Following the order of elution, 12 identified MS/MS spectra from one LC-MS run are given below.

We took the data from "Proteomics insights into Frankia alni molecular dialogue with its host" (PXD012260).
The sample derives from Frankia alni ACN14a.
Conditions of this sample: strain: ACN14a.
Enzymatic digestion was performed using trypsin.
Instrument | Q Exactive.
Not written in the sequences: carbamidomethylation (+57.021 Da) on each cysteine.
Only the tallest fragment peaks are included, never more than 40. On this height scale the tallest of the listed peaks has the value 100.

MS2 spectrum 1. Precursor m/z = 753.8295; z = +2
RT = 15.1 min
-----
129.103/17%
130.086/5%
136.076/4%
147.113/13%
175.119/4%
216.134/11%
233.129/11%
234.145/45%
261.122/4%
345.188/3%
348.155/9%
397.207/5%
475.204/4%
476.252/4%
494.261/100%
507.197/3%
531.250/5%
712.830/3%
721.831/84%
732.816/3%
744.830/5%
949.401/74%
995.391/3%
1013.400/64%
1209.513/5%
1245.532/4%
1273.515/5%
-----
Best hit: TSRGEYGM(+15.99)DPYSK (0.99)
Annotated peaks: y1 (147.11); y2 (234.15); y3 (397.21); y4 (494.26); b3 (345.19); b5 (531.25); b9 (1013.40); b9(2+) (507.20); b11 (1273.52); y1-H2O (129.10); y1-NH3 (130.09); y2-H2O (216.13); y4-H2O (476.25); b9-CH4SO (949.40); b9-H2O (995.39); b11-CH4SO (1209.51); precursor-CH4SO(2+) (721.83); precursor-H2O(2+) (744.83); int PY-CO (233.13); int PY (261.12); int PYS (348.16); Y immonium (136.08)

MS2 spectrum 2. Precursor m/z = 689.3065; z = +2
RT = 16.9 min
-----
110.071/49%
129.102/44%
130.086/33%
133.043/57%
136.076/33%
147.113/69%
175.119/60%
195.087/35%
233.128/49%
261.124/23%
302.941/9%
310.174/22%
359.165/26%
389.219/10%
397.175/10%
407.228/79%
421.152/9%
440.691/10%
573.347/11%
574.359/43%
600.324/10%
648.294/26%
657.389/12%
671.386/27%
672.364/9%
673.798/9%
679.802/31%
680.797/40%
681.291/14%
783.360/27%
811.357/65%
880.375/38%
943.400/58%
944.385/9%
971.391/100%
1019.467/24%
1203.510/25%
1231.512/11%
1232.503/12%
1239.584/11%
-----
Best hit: RSDTTSYCPYK (0.99)
Annotated peaks: y1 (147.11); y2 (310.17); y3 (407.23); y8 (1019.47); b3 (359.17); b6 (648.29); b7 (811.36); b8 (971.39); b10 (1231.51); y1-H2O (129.10); y1-NH3 (130.09); y3-H2O (389.22); y10-H2O (1203.51); b7-H2O(2+) (397.18); a7 (783.36); a8 (943.40); precursor-NH3(2+) (680.80); int PY-CO (233.13); int PY (261.12); int YCP (421.15); C(cam) immonium (133.04); Y immonium (136.08)

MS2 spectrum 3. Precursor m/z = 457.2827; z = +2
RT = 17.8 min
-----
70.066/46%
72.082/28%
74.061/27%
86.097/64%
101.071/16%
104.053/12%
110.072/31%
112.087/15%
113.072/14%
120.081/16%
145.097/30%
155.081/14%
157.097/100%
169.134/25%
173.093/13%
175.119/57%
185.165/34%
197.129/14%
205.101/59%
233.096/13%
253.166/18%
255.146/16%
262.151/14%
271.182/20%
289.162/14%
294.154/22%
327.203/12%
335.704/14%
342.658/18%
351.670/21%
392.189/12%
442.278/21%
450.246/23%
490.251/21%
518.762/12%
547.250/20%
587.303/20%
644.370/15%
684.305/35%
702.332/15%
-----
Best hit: LRATSLPR (0.90)
Annotated peaks: y1 (175.12); y6 (644.37); b4 (442.28); y2-NH3 (255.15); b2-NH3 (253.17); P immonium (70.07); T immonium (74.06); L/I immonium (86.10); R-NH3 immonium (112.09)

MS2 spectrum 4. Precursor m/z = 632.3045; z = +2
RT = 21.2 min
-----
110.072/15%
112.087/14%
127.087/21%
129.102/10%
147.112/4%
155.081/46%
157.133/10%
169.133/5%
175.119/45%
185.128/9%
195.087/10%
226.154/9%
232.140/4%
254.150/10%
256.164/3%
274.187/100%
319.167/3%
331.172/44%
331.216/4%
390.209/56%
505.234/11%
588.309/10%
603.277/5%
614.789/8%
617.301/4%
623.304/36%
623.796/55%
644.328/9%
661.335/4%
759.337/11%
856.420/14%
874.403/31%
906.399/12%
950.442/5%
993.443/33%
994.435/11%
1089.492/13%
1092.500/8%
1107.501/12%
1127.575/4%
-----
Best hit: GPVSFDRDASGR (0.99)
Annotated peaks: y1 (175.12); y2 (232.14); y4 (390.21); y5 (505.23); y6 (661.34); y6(2+) (331.17); b2 (155.08); b3 (254.15); b6 (603.28); b8 (874.40); b11 (1089.49); y7-NH3 (759.34); y8-NH3 (906.40); y9-NH3 (993.44); y10-NH3 (1092.50); a2 (127.09); a3 (226.15); precursor-H2O(2+) (623.30); precursor-NH3(2+) (623.80); R-NH3 immonium (112.09)

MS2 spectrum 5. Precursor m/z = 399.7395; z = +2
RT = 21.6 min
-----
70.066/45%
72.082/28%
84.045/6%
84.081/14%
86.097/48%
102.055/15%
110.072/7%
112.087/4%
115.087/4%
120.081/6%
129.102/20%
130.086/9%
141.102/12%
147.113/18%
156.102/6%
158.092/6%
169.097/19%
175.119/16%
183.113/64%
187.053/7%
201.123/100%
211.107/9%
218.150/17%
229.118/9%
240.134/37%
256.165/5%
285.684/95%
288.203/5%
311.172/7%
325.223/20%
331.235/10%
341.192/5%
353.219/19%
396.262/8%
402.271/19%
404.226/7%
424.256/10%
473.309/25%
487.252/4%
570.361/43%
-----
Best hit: EVPAAIAK (0.99)
Annotated peaks: y1 (147.11); y2 (218.15); y3 (331.24); y4 (402.27); y5 (473.31); y6 (570.36); y6(2+) (285.68); b2 (229.12); y1-H2O (129.10); y1-NH3 (130.09); b2-H2O (211.11); a1 (102.06); a2 (201.12); int PA-CO (141.10); int PA (169.10); int PAA (240.13); int AAI (256.17); int PAAI (353.22); int PAAIA (424.26); P immonium (70.07); V immonium (72.08); E-H2O immonium (84.05); K-NH3 immonium (84.08); L/I immonium (86.10)

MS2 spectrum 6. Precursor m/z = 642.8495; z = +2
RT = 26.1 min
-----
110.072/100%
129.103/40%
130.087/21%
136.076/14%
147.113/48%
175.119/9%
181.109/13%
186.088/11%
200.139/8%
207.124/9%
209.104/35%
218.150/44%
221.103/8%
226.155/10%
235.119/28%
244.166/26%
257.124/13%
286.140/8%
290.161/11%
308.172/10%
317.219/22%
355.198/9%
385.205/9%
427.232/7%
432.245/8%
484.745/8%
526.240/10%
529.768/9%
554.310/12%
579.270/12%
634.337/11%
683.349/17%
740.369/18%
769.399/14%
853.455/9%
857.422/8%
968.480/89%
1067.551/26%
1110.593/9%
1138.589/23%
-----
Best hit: RGGPSVEGIDVAK (0.99)
Annotated peaks: y1 (147.11); y2 (218.15); y3 (317.22); y4 (432.25); b6 (554.31); b7 (683.35); b8 (740.37); b9 (853.46); b9(2+) (427.23); b10 (968.48); b10(2+) (484.75); b11 (1067.55); b12 (1138.59); y1-H2O (129.10); y1-NH3 (130.09); y2-H2O (200.14); a12 (1110.59); precursor-NH3(2+) (634.34); int VEG (286.14)

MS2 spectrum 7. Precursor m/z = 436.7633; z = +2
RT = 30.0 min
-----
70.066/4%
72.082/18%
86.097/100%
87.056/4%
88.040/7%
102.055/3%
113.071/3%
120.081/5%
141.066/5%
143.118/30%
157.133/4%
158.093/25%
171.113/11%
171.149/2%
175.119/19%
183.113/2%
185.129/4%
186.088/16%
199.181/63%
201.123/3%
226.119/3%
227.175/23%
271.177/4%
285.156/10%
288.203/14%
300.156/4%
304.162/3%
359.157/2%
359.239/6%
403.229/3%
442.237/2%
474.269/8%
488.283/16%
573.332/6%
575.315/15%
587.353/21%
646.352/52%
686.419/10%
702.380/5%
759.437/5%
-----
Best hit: ILASAELR (0.99)
Annotated peaks: y1 (175.12); y2 (288.20); y4 (488.28); y5 (575.32); y6 (646.35); y7 (759.44); b2 (227.18); y1-NH3 (158.09); y2-NH3 (271.18); a2 (199.18); int LA-CO (157.13); int LA (185.13); int ASAE (359.16); L/I immonium (86.10); E immonium (102.06)
Likely interfering peptide: GIEVAVER/2 at m/z 436.75, with b2 (171.11); b3 (300.16); y2 (304.16); y3 (403.23); y4 (474.27); y5 (573.33); y6 (702.38)

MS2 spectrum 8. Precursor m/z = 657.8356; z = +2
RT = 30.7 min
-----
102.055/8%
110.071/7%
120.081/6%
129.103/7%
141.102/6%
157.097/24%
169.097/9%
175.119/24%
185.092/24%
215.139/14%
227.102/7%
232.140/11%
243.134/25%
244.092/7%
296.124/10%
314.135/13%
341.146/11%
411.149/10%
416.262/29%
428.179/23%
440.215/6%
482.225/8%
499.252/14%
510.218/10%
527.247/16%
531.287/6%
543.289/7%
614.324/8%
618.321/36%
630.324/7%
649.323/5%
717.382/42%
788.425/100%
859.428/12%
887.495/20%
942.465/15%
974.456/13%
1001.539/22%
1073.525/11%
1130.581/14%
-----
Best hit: SPENVAVSDGALR (0.99)
Annotated peaks: y1 (175.12); y4 (416.26); y5 (531.29); y6 (618.32); y7 (717.38); y8 (788.43); y9 (887.50); y10 (1001.54); y11 (1130.58); y12(2+) (614.32); b2 (185.09); b3 (314.14); b4 (428.18); b5 (527.25); b3-H2O (296.12); b4-NH3 (411.15); b5-NH3 (510.22); a2 (157.10); a5 (499.25); precursor-NH3(2+) (649.32); int PE (227.10); int EN (244.09); int PEN (341.15); int PENV (440.22); E immonium (102.06)

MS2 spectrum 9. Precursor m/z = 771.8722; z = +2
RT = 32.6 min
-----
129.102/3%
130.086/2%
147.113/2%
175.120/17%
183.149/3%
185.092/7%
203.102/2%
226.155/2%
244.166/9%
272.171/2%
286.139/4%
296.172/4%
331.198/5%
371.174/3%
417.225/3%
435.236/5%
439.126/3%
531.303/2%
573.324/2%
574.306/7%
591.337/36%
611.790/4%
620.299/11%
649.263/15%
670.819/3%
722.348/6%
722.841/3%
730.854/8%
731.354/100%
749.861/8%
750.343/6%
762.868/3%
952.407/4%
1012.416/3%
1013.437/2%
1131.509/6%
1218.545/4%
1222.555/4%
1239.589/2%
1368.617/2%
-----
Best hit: TTTPLCYDPYRR (0.90)
Annotated peaks: y1 (175.12); y4 (591.34); y9 (1239.59); y9(2+) (620.30); y10(2+) (670.82); b2 (203.10); b8 (952.41); b11 (1368.62); y4-H2O (573.32); y4-NH3 (574.31); y7-NH3 (1012.42); y9-NH3 (1222.56); y9-NH3(2+) (611.79); b2-H2O (185.09); b3-H2O (286.14); precursor-H2O(2+) (762.87); int PLC (371.17); int PYR (417.23); int CYD (439.13); int PLCYD (649.26)

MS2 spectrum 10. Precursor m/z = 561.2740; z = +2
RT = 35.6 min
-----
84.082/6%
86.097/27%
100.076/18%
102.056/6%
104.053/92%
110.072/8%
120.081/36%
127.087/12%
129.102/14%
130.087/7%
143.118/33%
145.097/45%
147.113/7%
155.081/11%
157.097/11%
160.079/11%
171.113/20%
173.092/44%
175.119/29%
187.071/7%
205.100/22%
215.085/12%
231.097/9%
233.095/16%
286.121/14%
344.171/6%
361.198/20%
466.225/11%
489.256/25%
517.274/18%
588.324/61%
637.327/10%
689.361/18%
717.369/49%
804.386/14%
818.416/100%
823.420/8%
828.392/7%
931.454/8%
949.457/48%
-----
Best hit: ATMTEVQWR (0.99)
Annotated peaks: y1 (175.12); y2 (361.20); y3 (489.26); y4 (588.32); y5 (717.37); y6 (818.42); y7 (949.46); b2 (173.09); y2-NH3 (344.17); y7-H2O (931.45); y7-H2O(2+) (466.23); b2-H2O (155.08); b3-H2O (286.12); a2 (145.10); int TM-CO (205.10); int TM-H2O (215.09); int TE (231.10); int TM (233.10); E immonium (102.06); M immonium (104.05)

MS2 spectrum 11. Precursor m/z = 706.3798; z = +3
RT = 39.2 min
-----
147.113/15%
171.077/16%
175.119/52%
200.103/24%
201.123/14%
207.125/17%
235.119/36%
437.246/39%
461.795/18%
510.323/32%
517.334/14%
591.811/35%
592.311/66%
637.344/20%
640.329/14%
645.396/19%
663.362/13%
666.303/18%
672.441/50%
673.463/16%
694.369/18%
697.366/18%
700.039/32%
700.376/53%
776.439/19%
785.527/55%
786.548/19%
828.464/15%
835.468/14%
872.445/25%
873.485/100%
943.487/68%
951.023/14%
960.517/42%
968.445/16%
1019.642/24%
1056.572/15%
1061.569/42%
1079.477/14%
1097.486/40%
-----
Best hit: GAAATKVTGDALTSPMQGTIVK (0.90)
Annotated peaks: y1 (147.11); y5 (517.33); y6 (645.40); y7 (776.44); y8 (873.49); y8(2+) (437.25); y9 (960.52); y10 (1061.57); b3 (200.10); b10 (872.45); b11 (943.49); b12 (1056.57); y19-NH3(2+) (951.02); precursor-H2O(3+) (700.38); int VT (201.12)

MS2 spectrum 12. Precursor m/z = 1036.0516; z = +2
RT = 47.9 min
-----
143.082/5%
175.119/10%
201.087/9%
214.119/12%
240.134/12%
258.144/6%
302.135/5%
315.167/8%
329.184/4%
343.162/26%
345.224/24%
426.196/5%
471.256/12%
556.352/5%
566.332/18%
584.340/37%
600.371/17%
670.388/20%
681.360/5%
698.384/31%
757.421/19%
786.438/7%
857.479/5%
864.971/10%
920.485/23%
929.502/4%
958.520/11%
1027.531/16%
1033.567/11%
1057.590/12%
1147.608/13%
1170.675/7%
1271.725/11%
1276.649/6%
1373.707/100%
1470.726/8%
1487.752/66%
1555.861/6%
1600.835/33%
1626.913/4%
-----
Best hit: AAAEKINPENLYSPLDAVR (0.90)
Annotated peaks: y1 (175.12); y3 (345.22); y6 (670.39); y7 (757.42); y8 (920.49); y9 (1033.57); y10 (1147.61); y11 (1276.65); y12 (1373.71); y13 (1487.75); y14 (1600.84); y15(2+) (864.97); b2 (143.08); b3 (214.12); b4 (343.16); b5 (471.26); b6 (584.34); b7 (698.38); y13-NH3 (1470.73); b6-H2O (566.33); b7-NH3 (681.36); a4 (315.17); precursor-NH3(2+) (1027.53); int AE (201.09); int EK-H2O (240.13); int EK (258.14); int AEK (329.18)
Likely interfering peptide: TEAAAAGNLTIVTAGEPATIAK/2 at m/z 1035.56, with b3 (302.14); y6 (600.37); y8 (786.44); y9 (857.48); y10 (958.52); y11 (1057.59); y12 (1170.68); y13 (1271.73); y16 (1555.86); y17 (1626.91)